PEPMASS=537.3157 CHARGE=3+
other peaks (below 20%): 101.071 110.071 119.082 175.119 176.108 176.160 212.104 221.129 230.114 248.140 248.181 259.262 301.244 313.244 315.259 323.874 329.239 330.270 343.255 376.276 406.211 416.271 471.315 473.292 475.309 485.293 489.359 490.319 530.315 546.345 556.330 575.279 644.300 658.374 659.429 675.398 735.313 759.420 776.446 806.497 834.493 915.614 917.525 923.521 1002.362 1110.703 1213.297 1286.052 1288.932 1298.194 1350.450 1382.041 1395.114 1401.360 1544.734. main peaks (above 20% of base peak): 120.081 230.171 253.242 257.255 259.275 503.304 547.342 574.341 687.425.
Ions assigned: 376.276 = y1, 490.319 = y2, 547.342 = y3, 675.398 = y4, 776.446 = y5, 923.521 = y6, 329.239 = b1, 416.271 = b2, 503.304 = b3, 574.341 = b4, 687.425 = b5, 834.493 = b6, 473.292 = y2-NH3, 530.315 = y3-NH3, 658.374 = y4-NH3, 759.420 = y5-NH3, 485.293 = b3-H2O, 556.330 = b4-H2O, 917.525 = b7-H2O, 301.244 = a1, 475.309 = a3, 546.345 = a4, 659.429 = a5, 806.497 = a6, 212.104 = int TQ-H2O, 230.114 = int TQ, 101.071 = imm Q, 120.081 = imm F, 230.171 = cleaved tag
Interpretation: (+229.16)-VSSAIFTQGNK(+229.16)
Chance of being right: 99%
Elemental formula: C66[13C]8H122N16[15N]2O21
Theoretical neutral mass: 1608.9241 Da
Precursor error: +0.7 ppm
Explained intensity: 73%
Bond coverage: 10 of 10
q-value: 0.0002
Organism: Mytilus galloprovincialis

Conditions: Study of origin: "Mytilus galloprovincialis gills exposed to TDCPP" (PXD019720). Sample organism: Mytilus galloprovincialis. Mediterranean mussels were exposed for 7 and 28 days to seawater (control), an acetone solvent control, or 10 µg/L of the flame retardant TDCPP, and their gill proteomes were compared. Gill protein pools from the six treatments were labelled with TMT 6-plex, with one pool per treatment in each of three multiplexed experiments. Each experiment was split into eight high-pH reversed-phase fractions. Sample conditions: run type: fraction series; material: gills; mixed conditions: control, solvent control (acetone) and TDCPP 10 µg/L at 7 and 28 days; extract: high pH reversed-phase peptide fraction; fraction: fraction 7. The protease here was trypsin. Instrument: LTQ Orbitrap Elite.